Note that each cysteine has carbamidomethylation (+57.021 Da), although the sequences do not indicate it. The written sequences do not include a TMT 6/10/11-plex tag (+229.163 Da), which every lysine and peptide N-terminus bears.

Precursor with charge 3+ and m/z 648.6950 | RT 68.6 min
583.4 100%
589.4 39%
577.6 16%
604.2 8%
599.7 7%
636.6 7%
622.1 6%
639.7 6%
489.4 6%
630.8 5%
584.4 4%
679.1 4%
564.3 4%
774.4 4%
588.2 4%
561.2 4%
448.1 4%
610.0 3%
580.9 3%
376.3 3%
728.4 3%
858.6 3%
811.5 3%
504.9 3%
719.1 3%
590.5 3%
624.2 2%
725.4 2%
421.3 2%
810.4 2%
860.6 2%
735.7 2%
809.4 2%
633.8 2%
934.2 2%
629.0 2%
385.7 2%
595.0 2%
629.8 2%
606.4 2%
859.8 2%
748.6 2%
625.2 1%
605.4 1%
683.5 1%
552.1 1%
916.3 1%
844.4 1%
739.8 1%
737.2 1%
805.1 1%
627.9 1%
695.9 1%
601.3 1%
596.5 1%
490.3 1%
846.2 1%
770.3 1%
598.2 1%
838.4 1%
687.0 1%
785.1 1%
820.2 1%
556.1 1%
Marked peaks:
y1+: 376.3
y2+: 489.4
y4+: 725.4
b8++: 728.4
b4-H3PO4++: 421.3
b5-H3PO4++: 504.9
y2+ isotope: 490.3
Interpretation: KNS[Phospho]AS[Phospho]LHVLK
Match probability: 0.90
Elemental formula: C72[13C]12H147N18[15N]3O26P2 | Error: +0.9 ppm | Intensity explained: 6% | Bond coverage: 3 of 9 | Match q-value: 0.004 | Protein match: Solute carrier organic anion transporter family member 1B2 (Slco1b2, Q9JJL3) | Taxon: Mus musculus | Observed mass: 1943.063 Da | Stretches of unproven order: K1-L6, H7-V8

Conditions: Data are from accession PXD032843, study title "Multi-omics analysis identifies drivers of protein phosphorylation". The sample was sourced from Mus musculus. Proteins were digested with trypsin. MS/MS fragmentation: CID. The fragment scans are low resolution (about ±0.5 m/z).